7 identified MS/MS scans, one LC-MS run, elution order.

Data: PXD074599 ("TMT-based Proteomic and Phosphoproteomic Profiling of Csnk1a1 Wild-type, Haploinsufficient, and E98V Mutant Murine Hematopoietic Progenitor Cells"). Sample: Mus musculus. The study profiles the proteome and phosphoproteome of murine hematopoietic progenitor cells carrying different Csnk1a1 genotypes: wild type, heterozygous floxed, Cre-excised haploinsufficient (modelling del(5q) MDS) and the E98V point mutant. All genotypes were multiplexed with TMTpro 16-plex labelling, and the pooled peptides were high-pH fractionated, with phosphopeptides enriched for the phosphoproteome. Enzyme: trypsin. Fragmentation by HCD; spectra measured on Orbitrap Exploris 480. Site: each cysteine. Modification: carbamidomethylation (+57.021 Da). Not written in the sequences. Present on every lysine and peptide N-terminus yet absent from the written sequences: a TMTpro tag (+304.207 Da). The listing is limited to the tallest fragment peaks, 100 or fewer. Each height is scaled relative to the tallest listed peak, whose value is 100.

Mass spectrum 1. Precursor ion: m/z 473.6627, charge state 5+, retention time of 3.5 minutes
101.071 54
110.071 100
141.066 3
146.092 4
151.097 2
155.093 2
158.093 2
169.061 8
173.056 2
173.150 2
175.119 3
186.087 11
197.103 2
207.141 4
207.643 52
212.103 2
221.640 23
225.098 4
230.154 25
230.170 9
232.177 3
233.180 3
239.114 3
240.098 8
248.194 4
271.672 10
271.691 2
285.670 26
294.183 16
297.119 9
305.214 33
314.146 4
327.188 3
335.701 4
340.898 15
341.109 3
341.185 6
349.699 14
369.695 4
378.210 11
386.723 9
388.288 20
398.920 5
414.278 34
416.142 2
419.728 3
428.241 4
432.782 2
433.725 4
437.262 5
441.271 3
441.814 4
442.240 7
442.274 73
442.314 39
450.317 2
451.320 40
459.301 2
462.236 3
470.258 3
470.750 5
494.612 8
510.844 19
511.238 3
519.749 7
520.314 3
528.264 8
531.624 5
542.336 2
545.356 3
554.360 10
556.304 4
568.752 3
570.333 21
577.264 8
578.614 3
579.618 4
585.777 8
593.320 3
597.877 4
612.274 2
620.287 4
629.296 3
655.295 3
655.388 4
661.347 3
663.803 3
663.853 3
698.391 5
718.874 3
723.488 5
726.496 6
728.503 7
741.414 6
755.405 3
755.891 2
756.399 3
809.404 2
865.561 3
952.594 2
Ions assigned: y(1)+ = 451.320 | y(2)++ = 442.314 | y(3)++ = 510.844 | y(3)+++ = 340.898 | y(4)++ = 554.360 | y(5)++ = 597.877 | y(5)+++ = 398.920 | y(6)++ = 655.388 | y(6)+++ = 437.262 | y(8)++ = 741.414 | y(8)+++ = 494.612 | y(10)+++ = 556.304 | b(1)+ = 442.274 | b(1)++ = 221.640 | b(2)+ = 570.333 | b(2)++ = 285.670 | b(3)+ = 698.391 | b(3)++ = 349.699 | b(4)+ = 755.405 | b(4)++ = 378.210 | b(5)++ = 442.240 | b(6)++ = 470.750 | b(7)++ = 528.264 | b(8)++ = 585.777 | b(9)++ = 629.296 | y(4)-H2O++ = 545.356 | b(3)-NH3++ = 341.185 | b(4)-NH3++ = 369.695 | b(5)-NH3++ = 433.725 | b(6)-NH3++ = 462.236 | b(7)-NH3++ = 519.749 | b(8)-NH3++ = 577.264 | b(9)-H2O++ = 620.287 | b(10)-H2O++ = 663.803 | a(1)+ = 414.278 | a(2)+ = 542.336 | p-NH3^5 = 470.258 | int QG-CO = 158.093 | int GD = 173.056 | int QG = 186.087 | int SH-CO = 197.103 | int SH = 225.098 | int QQG = 314.146 | int QGDD = 416.142 | imm Q = 101.071 | imm H = 110.071 | tag ion = 305.214
Candidates:
1. HQQGQGDDSSHKK | 0.99

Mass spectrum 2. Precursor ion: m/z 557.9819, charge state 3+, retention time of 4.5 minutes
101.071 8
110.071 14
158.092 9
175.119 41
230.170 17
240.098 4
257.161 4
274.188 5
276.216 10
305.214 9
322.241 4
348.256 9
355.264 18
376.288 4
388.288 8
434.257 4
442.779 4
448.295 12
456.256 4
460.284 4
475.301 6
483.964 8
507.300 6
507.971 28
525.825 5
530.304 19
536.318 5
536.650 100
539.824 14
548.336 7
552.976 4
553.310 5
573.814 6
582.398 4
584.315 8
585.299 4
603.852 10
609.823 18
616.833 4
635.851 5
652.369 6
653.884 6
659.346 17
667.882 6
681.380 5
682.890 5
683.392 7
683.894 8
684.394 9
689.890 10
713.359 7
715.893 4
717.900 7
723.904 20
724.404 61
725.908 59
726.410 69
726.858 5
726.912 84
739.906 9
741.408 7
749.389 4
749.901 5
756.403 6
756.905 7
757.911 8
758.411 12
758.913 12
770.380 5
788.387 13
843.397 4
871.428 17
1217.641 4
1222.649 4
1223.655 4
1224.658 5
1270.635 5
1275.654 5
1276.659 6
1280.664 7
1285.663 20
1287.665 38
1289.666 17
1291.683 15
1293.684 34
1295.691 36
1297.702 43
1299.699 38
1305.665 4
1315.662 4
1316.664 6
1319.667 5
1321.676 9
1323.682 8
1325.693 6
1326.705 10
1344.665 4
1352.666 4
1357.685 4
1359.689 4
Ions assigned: y(1)+ = 175.119 | y(2)+ = 274.188 | y(4)+ = 530.304 | y(5)+ = 659.346 | y(6)+ = 788.387 | b(2)++ = 442.779 | b(3)++ = 507.300 | b(5)++ = 635.851 | y(1)-NH3+ = 158.092 | y(2)-NH3+ = 257.161 | y(6)-H2O+ = 770.380 | y(7)-CH4SO+ = 871.428 | p-CH4SO+++ = 536.650 | imm Q = 101.071 | tag ion = 305.214
Candidates:
1. KM(+15.99)EEQQVR | 0.90

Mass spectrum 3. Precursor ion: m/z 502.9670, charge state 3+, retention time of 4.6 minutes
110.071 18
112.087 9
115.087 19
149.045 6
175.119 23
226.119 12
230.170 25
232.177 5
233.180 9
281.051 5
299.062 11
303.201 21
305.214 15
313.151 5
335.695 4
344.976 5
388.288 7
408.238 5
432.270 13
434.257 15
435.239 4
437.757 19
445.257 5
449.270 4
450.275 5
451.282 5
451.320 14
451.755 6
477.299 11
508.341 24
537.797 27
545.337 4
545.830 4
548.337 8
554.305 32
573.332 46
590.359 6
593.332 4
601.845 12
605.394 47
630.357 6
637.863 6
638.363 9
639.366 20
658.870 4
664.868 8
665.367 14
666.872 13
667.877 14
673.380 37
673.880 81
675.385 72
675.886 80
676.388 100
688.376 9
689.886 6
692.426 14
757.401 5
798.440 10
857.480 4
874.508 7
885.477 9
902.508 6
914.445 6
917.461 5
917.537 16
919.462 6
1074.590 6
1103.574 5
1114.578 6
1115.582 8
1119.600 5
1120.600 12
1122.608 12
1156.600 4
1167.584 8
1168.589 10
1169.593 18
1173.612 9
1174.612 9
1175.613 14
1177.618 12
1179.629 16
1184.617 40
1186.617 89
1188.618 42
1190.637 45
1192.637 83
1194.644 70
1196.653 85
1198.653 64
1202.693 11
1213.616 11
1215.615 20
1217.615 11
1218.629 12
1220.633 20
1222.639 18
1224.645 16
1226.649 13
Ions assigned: y(1)+ = 451.320 | y(2)+ = 508.341 | y(3)+ = 605.394 | y(3)++ = 303.201 | y(4)+ = 692.426 | y(6)+ = 917.537 | b(1)+ = 434.257 | b(2)+ = 590.359 | b(4)++ = 408.238 | b(5)+ = 902.508 | b(5)++ = 451.755 | b(2)-NH3+ = 573.332 | b(3)-NH3++ = 335.695 | b(4)-NH3+ = 798.440 | b(5)-NH3+ = 885.477 | a(5)+ = 874.508 | imm R-NH3 = 112.087 | tag ion = 305.214
Candidates:
1. ERPQSPGK | 0.90

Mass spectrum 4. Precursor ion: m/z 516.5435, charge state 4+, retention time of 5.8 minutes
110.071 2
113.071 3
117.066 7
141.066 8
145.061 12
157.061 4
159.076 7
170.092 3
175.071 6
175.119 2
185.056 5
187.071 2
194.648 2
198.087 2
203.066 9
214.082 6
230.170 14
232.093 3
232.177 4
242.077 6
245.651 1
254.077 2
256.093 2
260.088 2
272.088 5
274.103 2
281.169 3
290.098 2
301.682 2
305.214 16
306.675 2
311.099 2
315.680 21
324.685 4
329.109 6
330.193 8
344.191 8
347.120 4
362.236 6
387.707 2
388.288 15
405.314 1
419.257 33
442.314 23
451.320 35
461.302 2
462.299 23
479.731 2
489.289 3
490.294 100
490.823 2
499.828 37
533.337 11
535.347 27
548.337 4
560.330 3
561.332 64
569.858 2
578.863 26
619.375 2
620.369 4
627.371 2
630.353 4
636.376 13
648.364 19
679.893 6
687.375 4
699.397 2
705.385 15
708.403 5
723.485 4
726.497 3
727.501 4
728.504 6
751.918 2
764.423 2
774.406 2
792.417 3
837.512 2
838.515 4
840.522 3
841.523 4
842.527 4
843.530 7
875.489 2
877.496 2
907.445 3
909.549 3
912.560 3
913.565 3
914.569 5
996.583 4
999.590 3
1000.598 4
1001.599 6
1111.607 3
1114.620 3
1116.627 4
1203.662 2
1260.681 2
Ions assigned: y(1)+ = 451.320 | y(2)++ = 442.314 | y(3)++ = 499.828 | y(4)++ = 535.347 | y(5)++ = 578.863 | y(6)++ = 636.376 | y(7)++ = 679.893 | y(8)++ = 708.403 | y(9)++ = 751.918 | b(1)+ = 362.236 | b(2)+ = 419.257 | b(3)+ = 490.294 | b(4)+ = 561.332 | b(5)+ = 648.364 | b(6)+ = 705.385 | b(7)+ = 792.417 | b(8)+ = 907.445 | y(3)-H2O++ = 490.823 | y(5)-H2O++ = 569.858 | y(6)-H2O++ = 627.371 | y(8)-H2O++ = 699.397 | b(5)-H2O+ = 630.353 | b(6)-H2O+ = 687.375 | b(7)-H2O+ = 774.406 | a(3)+ = 462.299 | a(4)+ = 533.337 | a(5)+ = 620.369 | a(7)+ = 764.423 | int SG-CO = 117.066 | int AS-H2O = 141.066 | int SG = 145.061 | int AS = 159.076 | int SD-CO = 175.071 | int SD-H2O = 185.056 | int AD = 187.071 | int SD = 203.066 | int SGS-H2O = 214.082 | int SGS = 232.093 | int GSD-H2O = 242.077 | int DSA-H2O = 256.093 | int GSD = 260.088 | int SDS-H2O = 272.088 | int DSA = 274.103 | int SDS = 290.098 | int SGSD = 347.120 | int DK = 548.337 | int ADK = 619.375 | tag ion = 305.214
Candidates:
1. GGAASGSDSADKK | 0.99

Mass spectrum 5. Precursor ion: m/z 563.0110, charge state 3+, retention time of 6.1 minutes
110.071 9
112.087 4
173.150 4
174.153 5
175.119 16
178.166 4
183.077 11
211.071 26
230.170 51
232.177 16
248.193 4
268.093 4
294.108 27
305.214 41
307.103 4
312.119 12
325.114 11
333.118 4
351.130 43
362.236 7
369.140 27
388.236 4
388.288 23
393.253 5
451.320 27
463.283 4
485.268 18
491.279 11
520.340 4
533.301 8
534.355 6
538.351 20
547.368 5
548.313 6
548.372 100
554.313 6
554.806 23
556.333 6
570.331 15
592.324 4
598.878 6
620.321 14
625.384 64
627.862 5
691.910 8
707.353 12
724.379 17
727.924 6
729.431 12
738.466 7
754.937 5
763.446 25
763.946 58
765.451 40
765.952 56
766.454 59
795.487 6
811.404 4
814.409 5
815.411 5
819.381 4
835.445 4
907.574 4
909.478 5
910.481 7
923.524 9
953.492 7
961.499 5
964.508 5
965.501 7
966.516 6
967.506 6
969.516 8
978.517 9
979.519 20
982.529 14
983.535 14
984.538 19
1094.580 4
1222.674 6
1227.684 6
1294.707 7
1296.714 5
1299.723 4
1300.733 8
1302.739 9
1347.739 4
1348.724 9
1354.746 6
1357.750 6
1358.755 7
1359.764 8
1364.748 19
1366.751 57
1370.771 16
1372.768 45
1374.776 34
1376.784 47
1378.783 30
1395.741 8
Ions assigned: y(1)+ = 451.320 | y(2)+ = 548.372 | y(4)++ = 534.355 | y(5)++ = 598.878 | b(1)+ = 362.236 | b(2)+ = 491.279 | b(3)+ = 620.321 | b(4)+ = 707.353 | b(5)++ = 570.331 | a(2)+ = 463.283 | a(3)+ = 592.324 | tag ion = 305.214
Candidates:
1. GEESKPK | 0.90

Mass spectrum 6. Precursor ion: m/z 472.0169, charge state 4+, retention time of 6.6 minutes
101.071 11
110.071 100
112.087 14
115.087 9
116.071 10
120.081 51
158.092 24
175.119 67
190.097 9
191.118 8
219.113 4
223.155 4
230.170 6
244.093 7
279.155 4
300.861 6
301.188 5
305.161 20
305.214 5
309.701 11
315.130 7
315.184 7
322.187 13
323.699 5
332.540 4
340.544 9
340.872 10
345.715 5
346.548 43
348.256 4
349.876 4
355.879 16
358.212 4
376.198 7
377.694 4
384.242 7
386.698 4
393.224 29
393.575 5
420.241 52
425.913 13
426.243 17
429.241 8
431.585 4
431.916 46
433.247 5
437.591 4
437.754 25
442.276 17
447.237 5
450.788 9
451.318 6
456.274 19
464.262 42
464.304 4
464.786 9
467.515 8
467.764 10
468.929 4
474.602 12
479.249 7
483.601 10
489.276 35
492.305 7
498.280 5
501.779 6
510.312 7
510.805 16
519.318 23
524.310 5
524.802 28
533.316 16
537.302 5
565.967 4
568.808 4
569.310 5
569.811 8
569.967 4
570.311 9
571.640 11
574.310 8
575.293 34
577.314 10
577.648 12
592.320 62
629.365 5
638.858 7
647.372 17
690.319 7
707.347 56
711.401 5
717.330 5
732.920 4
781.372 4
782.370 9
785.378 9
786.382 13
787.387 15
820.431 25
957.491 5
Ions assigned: y(1)+ = 175.119 | y(2)+ = 322.187 | y(3)+ = 393.224 | y(4)+ = 464.262 | y(5)+ = 592.320 | y(6)+ = 707.347 | y(7)+ = 820.431 | y(8)+ = 957.491 | y(8)++ = 479.249 | y(10)++ = 577.314 | y(12)+++ = 489.276 | b(1)+ = 420.241 | b(5)++ = 464.786 | b(6)++ = 533.316 | b(6)+++ = 355.879 | b(7)+++ = 393.575 | b(8)++ = 647.372 | b(8)+++ = 431.916 | b(9)++ = 711.401 | b(9)+++ = 474.602 | b(10)+++ = 498.280 | y(1)-NH3+ = 158.092 | y(2)-NH3+ = 305.161 | y(3)-NH3+ = 376.198 | y(4)-NH3+ = 447.237 | y(5)-NH3+ = 575.293 | y(6)-NH3+ = 690.319 | b(3)-NH3++ = 358.212 | b(5)-NH3++ = 456.274 | b(6)-H2O++ = 524.310 | b(6)-NH3++ = 524.802 | b(8)-NH3++ = 638.858 | p-H2O++++ = 467.515 | p-NH3++++ = 467.764 | int AF-CO = 191.118 | int AF = 219.113 | int DQ = 244.093 | int DQA = 315.130 | imm Q = 101.071 | imm H = 110.071 | imm R-NH3 = 112.087 | imm F = 120.081 | tag ion = 305.214
Candidates:
1. DRRPVHLDQAAFR | 0.99

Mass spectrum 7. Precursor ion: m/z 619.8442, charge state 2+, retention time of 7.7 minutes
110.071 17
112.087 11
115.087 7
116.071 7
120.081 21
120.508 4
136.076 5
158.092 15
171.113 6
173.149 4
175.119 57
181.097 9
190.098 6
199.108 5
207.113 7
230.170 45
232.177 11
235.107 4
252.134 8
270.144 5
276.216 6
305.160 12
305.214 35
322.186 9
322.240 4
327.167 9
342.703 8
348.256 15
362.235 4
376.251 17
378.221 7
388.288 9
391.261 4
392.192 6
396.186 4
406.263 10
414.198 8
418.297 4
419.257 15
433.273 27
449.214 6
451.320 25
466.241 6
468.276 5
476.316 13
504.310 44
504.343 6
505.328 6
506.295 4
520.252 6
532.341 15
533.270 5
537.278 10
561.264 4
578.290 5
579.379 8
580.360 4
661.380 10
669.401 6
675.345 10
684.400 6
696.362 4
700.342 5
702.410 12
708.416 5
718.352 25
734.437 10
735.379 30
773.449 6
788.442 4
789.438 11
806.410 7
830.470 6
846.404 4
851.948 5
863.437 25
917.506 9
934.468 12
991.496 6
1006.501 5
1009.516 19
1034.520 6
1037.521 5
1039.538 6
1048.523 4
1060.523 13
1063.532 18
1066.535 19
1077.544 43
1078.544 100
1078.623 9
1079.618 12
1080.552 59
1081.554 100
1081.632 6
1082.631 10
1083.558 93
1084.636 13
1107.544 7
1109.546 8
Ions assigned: y(1)+ = 175.119 | y(2)+ = 322.186 | y(4)+ = 466.241 | y(5)+ = 537.278 | y(7)+ = 735.379 | y(8)+ = 806.410 | y(9)+ = 863.437 | b(1)+ = 376.251 | b(2)+ = 433.273 | b(3)+ = 504.310 | b(5)+ = 702.410 | b(6)+ = 773.449 | b(7)+ = 830.470 | b(8)+ = 917.506 | y(1)-NH3+ = 158.092 | y(2)-NH3+ = 305.160 | y(3)-NH3+ = 392.192 | y(4)-NH3+ = 449.214 | y(5)-NH3+ = 520.252 | y(7)-NH3+ = 718.352 | y(9)-NH3+ = 846.404 | b(5)-H2O+ = 684.400 | a(1)+ = 348.256 | a(3)+ = 476.316 | int APT-H2O = 252.134 | int APT = 270.144 | int GAPT = 327.167 | int PTAGS = 414.198 | int PTAGSF = 561.264 | imm R-NH3 = 112.087 | imm F = 120.081 | tag ion = 305.214
Candidates:
1. AGAPTAGSFR | 0.99